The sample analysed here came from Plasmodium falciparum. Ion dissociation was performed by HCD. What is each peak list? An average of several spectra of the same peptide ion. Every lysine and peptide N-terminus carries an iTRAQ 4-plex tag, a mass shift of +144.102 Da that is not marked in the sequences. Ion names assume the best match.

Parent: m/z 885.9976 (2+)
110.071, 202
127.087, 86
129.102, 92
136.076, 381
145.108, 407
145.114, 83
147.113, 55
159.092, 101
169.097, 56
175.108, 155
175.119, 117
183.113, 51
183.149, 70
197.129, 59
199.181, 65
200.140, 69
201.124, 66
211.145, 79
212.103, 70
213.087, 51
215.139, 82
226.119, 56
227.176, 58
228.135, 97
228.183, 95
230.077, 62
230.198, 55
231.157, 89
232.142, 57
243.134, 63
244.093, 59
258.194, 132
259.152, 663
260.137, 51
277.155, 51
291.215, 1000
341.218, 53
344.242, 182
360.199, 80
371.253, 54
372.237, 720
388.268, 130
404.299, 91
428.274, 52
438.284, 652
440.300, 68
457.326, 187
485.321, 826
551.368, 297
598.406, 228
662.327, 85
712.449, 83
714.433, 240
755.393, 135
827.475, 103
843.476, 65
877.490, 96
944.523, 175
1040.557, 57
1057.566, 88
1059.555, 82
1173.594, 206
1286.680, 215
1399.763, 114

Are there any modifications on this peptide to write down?
None.

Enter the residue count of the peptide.
12 residues long.

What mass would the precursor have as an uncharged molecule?
The m/z less the proton mass (1.00728), all multiplied by 2, is 1769.981 Da.

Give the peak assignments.
291.215 is y1; 438.284 is y2; 551.368 is y3; 714.433 is y4; 843.476 is y5; 944.523 is y6; 1059.555 is y7; 1173.594 is y8; 1286.680 is y9; 1399.763 is y10; 259.152 is b1; 372.237 is b2; 485.321 is b3; 598.406 is b4; 712.449 is b5; 827.475 is b6; 1057.566 is b8; 231.157 is a1; 344.242 is a2; 457.326 is a3; 877.490 is parent-17^2; 199.181 is int. IL-28; 200.140 is int. LN-28; 227.176 is int. IL; 228.135 is int. LN; 230.077 is int. ND; 277.155 is int. YL; 341.218 is int. LLN; 136.076 is Imm-Y; 145.108 is intact tag

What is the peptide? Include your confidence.
NILLNDTEYLFK (0.99)

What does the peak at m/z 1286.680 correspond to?
The identity of the m/z 1286.680 peak is y9: the last 9 residues (LNDTEYLFK), charge 1+.

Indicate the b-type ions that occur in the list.
b1, b2, b3, b4, b5, b6 and b8.

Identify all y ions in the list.
y1, y2, y3, y4, y5, y6, y7, y8, y9 and y10.